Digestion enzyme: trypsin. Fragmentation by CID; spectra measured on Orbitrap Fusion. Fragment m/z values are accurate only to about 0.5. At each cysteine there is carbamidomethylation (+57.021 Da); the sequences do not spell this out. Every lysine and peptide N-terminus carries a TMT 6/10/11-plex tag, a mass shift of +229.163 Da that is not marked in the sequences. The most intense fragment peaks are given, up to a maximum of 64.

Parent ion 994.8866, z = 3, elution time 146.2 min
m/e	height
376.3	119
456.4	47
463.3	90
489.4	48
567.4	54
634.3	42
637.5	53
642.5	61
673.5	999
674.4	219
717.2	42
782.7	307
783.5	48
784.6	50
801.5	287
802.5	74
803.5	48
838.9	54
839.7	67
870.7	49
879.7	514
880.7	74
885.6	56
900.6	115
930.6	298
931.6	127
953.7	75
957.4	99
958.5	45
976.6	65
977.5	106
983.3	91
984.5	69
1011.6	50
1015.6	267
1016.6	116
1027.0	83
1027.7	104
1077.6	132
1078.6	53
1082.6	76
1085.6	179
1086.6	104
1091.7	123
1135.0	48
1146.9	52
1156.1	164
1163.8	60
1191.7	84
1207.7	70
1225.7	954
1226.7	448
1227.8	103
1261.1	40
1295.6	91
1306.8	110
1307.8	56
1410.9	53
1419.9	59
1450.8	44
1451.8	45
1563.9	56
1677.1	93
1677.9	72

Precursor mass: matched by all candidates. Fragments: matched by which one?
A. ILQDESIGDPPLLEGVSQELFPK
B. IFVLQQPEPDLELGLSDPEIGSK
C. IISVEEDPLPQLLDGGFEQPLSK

C, namely IISVEEDPLPQLLDGGFEQPLSK. Ion types: b and y; matched: 4 for A, 3 for B and 21 for C.

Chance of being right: 99%
Peak labels: y1 +K = 376.3; y2 +S = 463.3; y4 +PL = 673.5; y5 +Q = 801.5; y6 +E = 930.6; y7 +F = 1077.6; y9 +GG = 1191.7; y10 +D = 1306.8; y11 +L = 1419.9; y14^2+ +PQL = 879.7; b2 +II = 456.4; b4 +SV = 642.5; b6 +EE = 900.6; b7 +D = 1015.6; b9 +PL = 1225.7; b11 +PQ = 1450.8; b12 +L = 1563.9; b12^2+ = 782.7; b13 +L = 1677.1; b16^2+ +DGG = 953.7; b17^2+ +F = 1027.0; b18^2+ +E = 1091.7; b19^2+ +Q = 1156.1; y5-NH3 = 784.6; b9-H2O = 1207.7; b18-H2O^2+ = 1082.6; y4 isotope = 674.4; y5 isotope = 802.5; y6 isotope = 931.6; b7 isotope = 1016.6; y7 isotope = 1078.6; b9 isotope = 1226.7; y10 isotope = 1307.8; b11 isotope = 1451.8; b13 isotope = 1677.9